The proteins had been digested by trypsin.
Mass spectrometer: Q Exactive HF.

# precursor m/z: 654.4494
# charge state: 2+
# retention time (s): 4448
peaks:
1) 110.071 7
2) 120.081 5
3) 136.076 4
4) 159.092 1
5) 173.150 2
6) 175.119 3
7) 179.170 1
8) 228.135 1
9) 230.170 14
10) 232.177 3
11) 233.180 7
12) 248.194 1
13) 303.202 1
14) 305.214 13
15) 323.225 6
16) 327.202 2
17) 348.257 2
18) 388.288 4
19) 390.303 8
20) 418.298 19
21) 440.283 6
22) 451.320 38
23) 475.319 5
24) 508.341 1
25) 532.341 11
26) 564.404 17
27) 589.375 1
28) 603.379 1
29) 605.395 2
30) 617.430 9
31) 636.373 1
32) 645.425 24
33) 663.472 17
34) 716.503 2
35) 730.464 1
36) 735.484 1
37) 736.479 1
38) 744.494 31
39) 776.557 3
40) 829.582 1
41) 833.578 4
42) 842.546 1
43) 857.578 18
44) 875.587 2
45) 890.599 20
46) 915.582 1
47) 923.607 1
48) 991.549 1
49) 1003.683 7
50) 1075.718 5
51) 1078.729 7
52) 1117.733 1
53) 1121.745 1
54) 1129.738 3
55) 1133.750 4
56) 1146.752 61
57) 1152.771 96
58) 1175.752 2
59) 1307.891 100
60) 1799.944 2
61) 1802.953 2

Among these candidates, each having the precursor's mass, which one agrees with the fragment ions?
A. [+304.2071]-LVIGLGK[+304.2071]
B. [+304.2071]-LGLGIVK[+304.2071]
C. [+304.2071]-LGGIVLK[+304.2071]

Select C ([+304.2071]-LGGIVLK[+304.2071]).

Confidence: secure, 99%
Peaks accounted for:
internal GGI	228.135
intact tag	305.214
internal GGIV	327.202
a1	390.303
b1	418.298
y1	451.320
b2	475.319
b3	532.341
y2	564.404
a4	617.430
b4	645.425
y3	663.472
a5	716.503
b5	744.494
y4	776.557
a6	829.582
y5	833.578
b6	857.578
y6	890.599
p	1307.891